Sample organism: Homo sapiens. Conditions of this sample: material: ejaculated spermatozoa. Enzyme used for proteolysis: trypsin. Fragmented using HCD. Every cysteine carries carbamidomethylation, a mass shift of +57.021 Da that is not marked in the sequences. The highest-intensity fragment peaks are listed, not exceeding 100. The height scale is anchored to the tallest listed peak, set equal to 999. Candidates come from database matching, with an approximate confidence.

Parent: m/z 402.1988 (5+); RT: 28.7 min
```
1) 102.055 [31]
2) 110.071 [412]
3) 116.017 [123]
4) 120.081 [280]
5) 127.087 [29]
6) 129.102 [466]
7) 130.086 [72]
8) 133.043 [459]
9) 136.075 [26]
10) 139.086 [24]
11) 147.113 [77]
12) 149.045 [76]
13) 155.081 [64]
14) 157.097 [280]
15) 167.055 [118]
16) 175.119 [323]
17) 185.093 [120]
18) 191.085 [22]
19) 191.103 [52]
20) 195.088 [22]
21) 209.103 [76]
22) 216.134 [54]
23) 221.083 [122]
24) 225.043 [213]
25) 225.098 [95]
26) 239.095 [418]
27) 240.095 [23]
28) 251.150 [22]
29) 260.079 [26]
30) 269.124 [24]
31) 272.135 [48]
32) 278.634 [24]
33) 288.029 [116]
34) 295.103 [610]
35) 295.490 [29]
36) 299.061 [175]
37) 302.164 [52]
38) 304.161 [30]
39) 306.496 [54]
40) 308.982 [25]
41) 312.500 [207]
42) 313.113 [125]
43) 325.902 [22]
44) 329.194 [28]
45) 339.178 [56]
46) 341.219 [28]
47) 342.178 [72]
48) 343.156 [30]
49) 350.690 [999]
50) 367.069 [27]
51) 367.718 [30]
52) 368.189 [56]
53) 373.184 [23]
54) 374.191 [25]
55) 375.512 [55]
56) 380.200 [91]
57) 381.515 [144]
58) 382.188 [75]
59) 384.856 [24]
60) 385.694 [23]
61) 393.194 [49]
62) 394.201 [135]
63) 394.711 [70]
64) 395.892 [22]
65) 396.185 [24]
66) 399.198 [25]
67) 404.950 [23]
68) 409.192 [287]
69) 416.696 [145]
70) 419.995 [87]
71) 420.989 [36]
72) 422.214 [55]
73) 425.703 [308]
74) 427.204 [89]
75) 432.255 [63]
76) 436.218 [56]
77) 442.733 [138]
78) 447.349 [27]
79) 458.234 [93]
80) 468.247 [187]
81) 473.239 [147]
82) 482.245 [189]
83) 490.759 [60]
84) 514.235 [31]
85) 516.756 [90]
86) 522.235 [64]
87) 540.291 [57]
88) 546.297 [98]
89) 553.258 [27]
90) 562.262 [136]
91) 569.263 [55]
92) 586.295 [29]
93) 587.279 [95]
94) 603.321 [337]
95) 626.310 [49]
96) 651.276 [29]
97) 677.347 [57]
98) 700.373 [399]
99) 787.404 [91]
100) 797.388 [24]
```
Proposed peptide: SKCLHHSICPSPGNKER (very strong, 99%)
Formula: C82H135N29O26S2
Mass error: +0.1 ppm
Cleavages seen: 13 of 16
From protein: A-kinase anchor protein 4 (AKAP4, Q5JQC9)
Position in protein: 244-260
Species: Homo sapiens
Neutral mass: 2005.958 Da
Identified fragments:
102.055	imm. E
110.071	imm. H
133.043	imm. C(cam)
175.119	y1+
216.134	b2+
269.124	internal-PGN
295.490	y8+++
302.164	y5++
304.161	y2+
342.178	y6-NH3++
350.690	y6++
373.184	b6-H2O++
382.188	b6++
385.694	y7-NH3++
416.696	b7-H2O++
425.703	b7++
432.255	y3+
442.733	y8++
473.239	b8-H2O++
482.245	b8++
514.235	y9-NH3++
546.297	y4+
553.258	b9-H2O++
562.262	b9++
586.295	y5-NH3+
603.321	y5+
626.310	b5+
700.373	y6+
787.404	y7+